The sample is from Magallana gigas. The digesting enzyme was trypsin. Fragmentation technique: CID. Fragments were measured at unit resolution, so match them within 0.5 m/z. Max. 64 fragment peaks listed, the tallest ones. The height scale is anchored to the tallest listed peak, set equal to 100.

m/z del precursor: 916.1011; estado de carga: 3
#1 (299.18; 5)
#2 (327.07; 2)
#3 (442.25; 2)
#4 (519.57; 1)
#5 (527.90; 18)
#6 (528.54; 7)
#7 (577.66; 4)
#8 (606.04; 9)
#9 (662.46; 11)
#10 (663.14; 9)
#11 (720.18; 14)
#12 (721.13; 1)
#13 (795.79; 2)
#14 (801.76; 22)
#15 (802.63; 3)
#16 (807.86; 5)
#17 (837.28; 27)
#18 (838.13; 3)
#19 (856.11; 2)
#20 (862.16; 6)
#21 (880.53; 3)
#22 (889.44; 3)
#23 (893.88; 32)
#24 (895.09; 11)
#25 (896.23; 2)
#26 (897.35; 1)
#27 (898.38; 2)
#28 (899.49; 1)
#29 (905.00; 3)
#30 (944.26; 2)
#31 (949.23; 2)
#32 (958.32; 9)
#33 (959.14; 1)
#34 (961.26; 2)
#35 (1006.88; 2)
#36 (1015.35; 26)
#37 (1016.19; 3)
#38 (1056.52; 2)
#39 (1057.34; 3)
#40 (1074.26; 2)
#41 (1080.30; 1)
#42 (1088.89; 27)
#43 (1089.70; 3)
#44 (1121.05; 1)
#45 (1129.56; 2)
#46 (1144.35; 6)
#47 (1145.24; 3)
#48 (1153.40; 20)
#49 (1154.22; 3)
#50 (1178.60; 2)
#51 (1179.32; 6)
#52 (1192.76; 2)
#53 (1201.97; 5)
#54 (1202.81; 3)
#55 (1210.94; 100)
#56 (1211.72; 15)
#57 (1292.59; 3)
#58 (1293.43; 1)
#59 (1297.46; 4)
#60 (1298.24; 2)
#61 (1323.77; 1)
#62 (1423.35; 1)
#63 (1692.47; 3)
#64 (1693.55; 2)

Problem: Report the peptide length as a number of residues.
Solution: Peptide length = 23 residues.

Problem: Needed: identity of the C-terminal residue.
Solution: Arginine, i.e. R.

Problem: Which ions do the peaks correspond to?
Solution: y9(2+) 527.90, y10(2+) +V 577.66, y11(2+) +G 606.04, y12 +L 1323.77, y12(2+) 662.46, y13(2+) +D 720.18, y14(2+) +Y 801.76, y15(2+) +A 837.28, y16(2+) +L 893.88, y17(2+) +E 958.32, y18(2+) +N 1015.35, y19(2+) +M(ox) 1088.89, y21(2+) +DE 1210.94, y22(2+) +Y 1292.59, b2 +YY 327.07, y17-18(2+) 949.23, b8-18 1056.52, b8-17 1057.34, a2 299.18, y20(2+) or y10 1153.40

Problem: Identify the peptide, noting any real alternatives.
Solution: YYDEM(ox)NELAYDLGVPNRVVQADR, probability 99%

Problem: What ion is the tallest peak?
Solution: mz=1210.94; ion=y21(2+); description=the last 21 residues (DEMNELAYDLGVPNRVVQADR), charge 2+

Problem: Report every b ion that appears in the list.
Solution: b2.